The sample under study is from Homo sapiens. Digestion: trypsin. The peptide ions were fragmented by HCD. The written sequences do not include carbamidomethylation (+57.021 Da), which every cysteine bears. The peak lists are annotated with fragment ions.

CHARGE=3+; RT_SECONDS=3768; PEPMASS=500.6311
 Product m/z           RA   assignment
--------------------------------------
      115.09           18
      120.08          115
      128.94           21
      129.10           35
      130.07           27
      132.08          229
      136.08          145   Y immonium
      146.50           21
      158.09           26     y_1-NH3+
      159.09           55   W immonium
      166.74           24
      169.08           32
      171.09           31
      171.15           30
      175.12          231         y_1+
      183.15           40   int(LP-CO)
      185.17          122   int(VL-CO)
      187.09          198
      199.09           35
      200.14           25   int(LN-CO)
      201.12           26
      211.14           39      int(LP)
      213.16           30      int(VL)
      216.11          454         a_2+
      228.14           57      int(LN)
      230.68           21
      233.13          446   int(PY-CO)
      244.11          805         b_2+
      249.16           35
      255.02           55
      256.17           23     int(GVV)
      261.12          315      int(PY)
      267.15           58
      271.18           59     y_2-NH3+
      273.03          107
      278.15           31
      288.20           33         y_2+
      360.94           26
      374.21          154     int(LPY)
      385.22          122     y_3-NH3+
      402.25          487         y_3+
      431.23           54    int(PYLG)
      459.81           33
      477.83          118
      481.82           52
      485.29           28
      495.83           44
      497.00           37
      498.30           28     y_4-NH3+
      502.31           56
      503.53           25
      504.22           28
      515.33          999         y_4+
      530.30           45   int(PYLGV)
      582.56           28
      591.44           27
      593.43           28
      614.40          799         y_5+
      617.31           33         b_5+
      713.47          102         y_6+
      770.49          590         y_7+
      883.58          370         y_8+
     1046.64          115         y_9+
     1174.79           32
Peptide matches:
  GWLPYLGVVLNLR (very strong)
Chemical formula: C73H114N18O16
Calculated monoisotopic mass: 1498.8660 Da
Explained intensity: 80%
Cleavages seen: 10 of 12
Protein match: Cytochrome P450 7B1 (CYP7B1, O75881)
Protein's organism: Homo sapiens
Order not shown by the fragments: G1-W2, L3-P4